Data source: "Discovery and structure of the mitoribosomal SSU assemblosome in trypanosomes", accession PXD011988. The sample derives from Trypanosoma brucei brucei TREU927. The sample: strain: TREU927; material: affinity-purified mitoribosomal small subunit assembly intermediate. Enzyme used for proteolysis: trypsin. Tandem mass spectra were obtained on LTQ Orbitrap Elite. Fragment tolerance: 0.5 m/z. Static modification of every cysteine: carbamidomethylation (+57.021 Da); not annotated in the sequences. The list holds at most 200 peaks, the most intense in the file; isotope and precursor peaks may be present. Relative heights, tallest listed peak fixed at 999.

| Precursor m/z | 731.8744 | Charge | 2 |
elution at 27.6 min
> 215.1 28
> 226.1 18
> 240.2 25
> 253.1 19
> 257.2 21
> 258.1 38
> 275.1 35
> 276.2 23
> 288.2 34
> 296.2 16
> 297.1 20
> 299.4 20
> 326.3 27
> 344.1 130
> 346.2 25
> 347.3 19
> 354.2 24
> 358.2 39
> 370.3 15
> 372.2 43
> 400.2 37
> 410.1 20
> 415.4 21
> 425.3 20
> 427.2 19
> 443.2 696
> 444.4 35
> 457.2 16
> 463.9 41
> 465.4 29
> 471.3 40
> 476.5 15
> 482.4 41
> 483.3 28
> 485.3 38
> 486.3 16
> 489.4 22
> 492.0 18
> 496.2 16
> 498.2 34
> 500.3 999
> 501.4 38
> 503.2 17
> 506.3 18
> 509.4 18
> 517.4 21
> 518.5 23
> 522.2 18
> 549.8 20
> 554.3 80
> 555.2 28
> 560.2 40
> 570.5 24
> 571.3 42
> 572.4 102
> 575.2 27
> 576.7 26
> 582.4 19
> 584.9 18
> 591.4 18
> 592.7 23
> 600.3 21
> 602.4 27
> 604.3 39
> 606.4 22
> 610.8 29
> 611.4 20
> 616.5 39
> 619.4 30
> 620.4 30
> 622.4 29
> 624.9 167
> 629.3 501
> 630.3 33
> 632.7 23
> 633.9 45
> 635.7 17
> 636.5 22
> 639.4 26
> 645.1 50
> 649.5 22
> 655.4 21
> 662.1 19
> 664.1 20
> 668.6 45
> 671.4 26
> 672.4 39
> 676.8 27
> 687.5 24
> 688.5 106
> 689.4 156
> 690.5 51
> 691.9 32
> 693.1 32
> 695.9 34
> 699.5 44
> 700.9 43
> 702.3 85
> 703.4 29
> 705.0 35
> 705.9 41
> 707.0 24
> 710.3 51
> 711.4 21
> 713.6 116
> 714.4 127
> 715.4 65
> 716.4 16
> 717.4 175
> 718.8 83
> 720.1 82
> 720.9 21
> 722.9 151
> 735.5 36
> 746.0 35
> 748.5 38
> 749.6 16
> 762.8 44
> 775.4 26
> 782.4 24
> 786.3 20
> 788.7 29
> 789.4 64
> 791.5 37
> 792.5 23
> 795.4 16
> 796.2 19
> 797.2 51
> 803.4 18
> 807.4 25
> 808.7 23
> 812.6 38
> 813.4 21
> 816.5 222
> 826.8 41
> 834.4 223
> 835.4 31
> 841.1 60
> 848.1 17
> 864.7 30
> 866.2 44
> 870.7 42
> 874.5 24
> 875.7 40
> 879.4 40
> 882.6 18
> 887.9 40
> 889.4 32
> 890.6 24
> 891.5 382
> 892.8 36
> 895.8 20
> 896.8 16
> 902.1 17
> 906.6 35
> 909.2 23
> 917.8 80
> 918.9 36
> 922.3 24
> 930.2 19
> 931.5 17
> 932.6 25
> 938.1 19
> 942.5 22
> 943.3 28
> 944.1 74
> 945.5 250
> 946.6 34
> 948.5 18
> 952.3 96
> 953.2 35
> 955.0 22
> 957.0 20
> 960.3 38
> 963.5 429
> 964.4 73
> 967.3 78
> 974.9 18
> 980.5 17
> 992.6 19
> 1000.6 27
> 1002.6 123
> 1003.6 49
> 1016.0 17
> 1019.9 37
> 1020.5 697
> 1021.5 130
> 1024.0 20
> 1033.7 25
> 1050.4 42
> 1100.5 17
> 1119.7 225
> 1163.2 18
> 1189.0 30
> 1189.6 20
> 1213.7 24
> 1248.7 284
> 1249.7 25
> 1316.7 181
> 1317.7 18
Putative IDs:
* TIEVEYVEGPAQK (confidence 0.99)
Modified residues: none
Chemical formula: C65H103N15O23
Theoretical neutral mass: 1461.7351 Da
Precursor mass error: -0.6 ppm
Species: Trypanosoma brucei
Precursor neutral mass: 1461.734 Da
Residues whose order the peaks leave open: T1-I2, G9-P10
Explained peaks: 500.3 y(5), 1020.5 y(9), 443.2 b(4) or y(4), 629.3 y(6), 963.5 b(8), 891.5 y(8), 1248.7 y(11), 945.5 b(8)-H2O, 1119.7 y(10), 834.4 b(7), 816.5 b(7)-H2O, 1316.7 b(12), 717.4 b(6)-H2O, 624.9 y(11)^2+, 722.9 parent-H2O^2+, 1021.5 y(9) M+1, 344.1 b(3), 1002.6 y(9)-H2O or b(9)-H2O, 572.4 b(5), 554.3 b(5)-H2O, 964.4 b(8) M+1, 501.4 y(5) M+1, 258.1 y(2)-NH3, 735.5 b(6), 275.1 y(2), 946.6 b(8)-H2O M+1, 630.3 y(6) M+1, 835.4 b(7) M+1, 555.2 b(5)-H2O M+1, 1249.7 y(11) M+1, 346.2 y(3), 874.5 y(8)-NH3, 257.2 y(2)-H2O, 1317.7 b(12) M+1